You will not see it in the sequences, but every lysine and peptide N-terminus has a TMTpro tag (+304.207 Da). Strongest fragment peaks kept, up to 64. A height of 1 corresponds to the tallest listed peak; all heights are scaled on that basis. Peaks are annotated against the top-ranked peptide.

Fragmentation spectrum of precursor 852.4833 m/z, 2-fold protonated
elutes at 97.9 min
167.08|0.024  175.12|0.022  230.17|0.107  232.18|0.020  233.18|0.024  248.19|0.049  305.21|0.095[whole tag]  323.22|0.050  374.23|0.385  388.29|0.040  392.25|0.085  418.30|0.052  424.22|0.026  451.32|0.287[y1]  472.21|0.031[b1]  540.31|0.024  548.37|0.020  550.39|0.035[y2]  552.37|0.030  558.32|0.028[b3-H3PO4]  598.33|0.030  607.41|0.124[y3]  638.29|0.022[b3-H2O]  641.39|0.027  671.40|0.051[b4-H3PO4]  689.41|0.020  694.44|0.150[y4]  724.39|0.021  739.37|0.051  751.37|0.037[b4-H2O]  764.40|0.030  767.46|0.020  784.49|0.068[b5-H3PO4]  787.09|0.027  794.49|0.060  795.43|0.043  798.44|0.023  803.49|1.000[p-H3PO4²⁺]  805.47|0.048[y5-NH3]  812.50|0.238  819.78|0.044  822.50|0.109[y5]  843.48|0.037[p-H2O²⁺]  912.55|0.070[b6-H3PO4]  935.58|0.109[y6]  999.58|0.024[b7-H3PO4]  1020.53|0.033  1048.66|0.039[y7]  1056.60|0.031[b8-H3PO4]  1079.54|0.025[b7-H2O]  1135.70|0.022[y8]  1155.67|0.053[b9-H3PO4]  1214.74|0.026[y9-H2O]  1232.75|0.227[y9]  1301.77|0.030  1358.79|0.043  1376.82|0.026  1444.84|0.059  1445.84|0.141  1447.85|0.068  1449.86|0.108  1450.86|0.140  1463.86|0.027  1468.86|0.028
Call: S[Phospho]PSLLQSGVK (near certain, 99%)
Modifications: phosphorylation on S1; Molecular formula: C60[13C]14H129N14[15N]4O24P; Calculated mass: 1702.9516 Da; Cleavages seen: 9 of 9; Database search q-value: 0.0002; Observed mass: 1702.952 Da; Order not fixed by the main ion series: none

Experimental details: Digestion protease: trypsin. Tandem mass spectra were obtained by HCD.